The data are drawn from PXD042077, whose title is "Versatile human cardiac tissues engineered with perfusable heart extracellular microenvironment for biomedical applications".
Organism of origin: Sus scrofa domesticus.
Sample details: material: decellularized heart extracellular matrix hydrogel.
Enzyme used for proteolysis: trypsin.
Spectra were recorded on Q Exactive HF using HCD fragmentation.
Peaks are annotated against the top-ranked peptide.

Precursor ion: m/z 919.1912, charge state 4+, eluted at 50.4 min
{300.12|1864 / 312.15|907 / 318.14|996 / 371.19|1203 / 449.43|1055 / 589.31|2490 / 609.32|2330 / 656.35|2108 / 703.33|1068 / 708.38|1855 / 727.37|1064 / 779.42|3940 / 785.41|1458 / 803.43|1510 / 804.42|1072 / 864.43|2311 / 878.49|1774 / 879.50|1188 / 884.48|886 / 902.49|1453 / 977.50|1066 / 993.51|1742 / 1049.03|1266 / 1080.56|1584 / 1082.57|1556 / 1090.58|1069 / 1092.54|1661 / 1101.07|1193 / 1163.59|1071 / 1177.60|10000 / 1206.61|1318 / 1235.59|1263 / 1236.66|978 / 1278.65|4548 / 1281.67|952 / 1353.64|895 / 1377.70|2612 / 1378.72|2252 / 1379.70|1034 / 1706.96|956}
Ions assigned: 1177.60 is y10, 1278.65 is y11, 779.42 is y6, 1377.70 is y12, 589.31 is y10^2+, 609.32 is y4, 300.12 is PSD internal, 708.38 is y5, 878.49 is y7, 993.51 is y8, 1080.56 is y9, 803.43 is b8, 785.41 is b8-H2O, 902.49 is b9, 1049.03 is y18^2+, 318.14 is b3-H2O, 884.48 is b9-H2O
Possible sequences:
1) FTSPLSAVVAEEGC(+57.02)EANFQC(+57.02)VVTPSDVAVTWFR (0.90)
Modifications: carbamidomethylation on C14 and carbamidomethylation on C20 | Formula: C163H245N41O52S2 | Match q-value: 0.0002 | Residues whose order the peaks leave open: F1-V8, A10-E15, A16-V21, T30-R33